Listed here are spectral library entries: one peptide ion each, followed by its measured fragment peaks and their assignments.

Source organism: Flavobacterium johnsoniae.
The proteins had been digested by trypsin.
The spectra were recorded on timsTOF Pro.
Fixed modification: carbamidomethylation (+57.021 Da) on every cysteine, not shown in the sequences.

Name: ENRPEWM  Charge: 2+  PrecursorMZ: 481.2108
225.10 27
227.10 36 int. PE
280.11 28
285.15 42
292.98 20
319.11 226
323.13 19
326.17 22
330.06 27
336.14 28 y(2)
353.67 50
354.19 79
365.15 30
374.68 32
374.88 13
375.05 32
375.17 130
379.17 37
381.85 20
382.18 91 b(3)-H2O
387.13 29
393.69 59
398.19 46
400.20 118 b(3)
406.69 51 b(6)(2+)
408.26 25
419.14 40
422.24 40
424.17 50
428.17 66
447.15 34
451.16 35
469.26 60 a(4)
479.26 49
497.25 102 b(4)
515.28 22
524.28 12
532.18 12
541.77 30
546.23 31
562.24 22 y(4)
571.82 49
580.29 213
592.26 28
595.24 44
598.29 275 a(5)
599.28 45
601.30 29
608.28 614 b(5)-H2O
611.46 11
625.30 44
626.29 999 b(5)
639.98 20
640.27 38
646.27 62
660.30 20
666.31 26
673.27 38
674.30 45
676.29 36
683.32 135
718.32 91 y(5)
748.37 51
765.34 200
767.37 265
768.36 42
777.34 70
784.38 187
794.36 378 b(6)-H2O
812.36 297 b(6)
814.38 179 y(6)-H2O
816.34 59
825.35 31
826.45 26
832.39 183 y(6)
834.36 33
838.48 50
878.40 40
942.43 25
How sure: 99%